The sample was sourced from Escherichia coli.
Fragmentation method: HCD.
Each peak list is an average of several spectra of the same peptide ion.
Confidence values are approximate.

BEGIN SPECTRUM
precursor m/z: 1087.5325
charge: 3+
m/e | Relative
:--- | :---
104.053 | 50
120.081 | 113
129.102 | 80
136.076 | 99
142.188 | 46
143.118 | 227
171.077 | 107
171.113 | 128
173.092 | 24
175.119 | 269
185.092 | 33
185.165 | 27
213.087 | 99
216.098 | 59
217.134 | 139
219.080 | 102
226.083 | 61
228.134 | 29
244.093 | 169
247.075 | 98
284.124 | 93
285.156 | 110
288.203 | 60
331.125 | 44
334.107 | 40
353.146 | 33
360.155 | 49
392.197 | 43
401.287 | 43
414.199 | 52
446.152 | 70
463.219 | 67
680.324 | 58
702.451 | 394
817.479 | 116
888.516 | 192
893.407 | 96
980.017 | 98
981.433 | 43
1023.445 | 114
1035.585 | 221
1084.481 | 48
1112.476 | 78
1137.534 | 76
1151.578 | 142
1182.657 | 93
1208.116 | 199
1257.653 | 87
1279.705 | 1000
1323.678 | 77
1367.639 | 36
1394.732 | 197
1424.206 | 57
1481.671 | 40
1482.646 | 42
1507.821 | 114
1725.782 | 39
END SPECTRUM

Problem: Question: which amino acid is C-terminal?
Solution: Arginine [R].

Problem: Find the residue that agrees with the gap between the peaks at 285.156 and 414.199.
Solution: The separation is 129.043, consistent with glutamate (E) at residue mass 129.043.

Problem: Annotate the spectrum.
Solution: immonium M = 104.053, immonium F = 120.081, a2 = 143.118, b2 = 171.113, internal TA = 173.092, y1 = 175.119, internal DP-CO = 185.092, internal DP = 213.087, internal NE-CO = 216.098, internal DM-CO = 219.080, internal NE-H2O = 226.083, internal IN = 228.134, internal NE = 244.093, internal DM = 247.075, b3 = 285.156, y2 = 288.203, internal NES = 331.125, internal SDM = 334.107, internal DPF = 360.155, internal PFF = 392.197, y3 = 401.287, b4 = 414.199, internal NESD = 446.152, y6 = 702.451, y7 = 817.479, y8 = 888.516, y9 = 1035.585, y21++ = 1151.578, y10 = 1182.657, y22++ = 1208.116, y23++ = 1257.653, y11 = 1279.705, y12 = 1394.732, y26++ = 1424.206, y13 = 1507.821

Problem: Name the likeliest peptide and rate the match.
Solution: GINESDMVLMPDASTAVIDPFFADSTLIIR plus a sodium ion in place of a proton (+21.982 Da), site not determined [99%]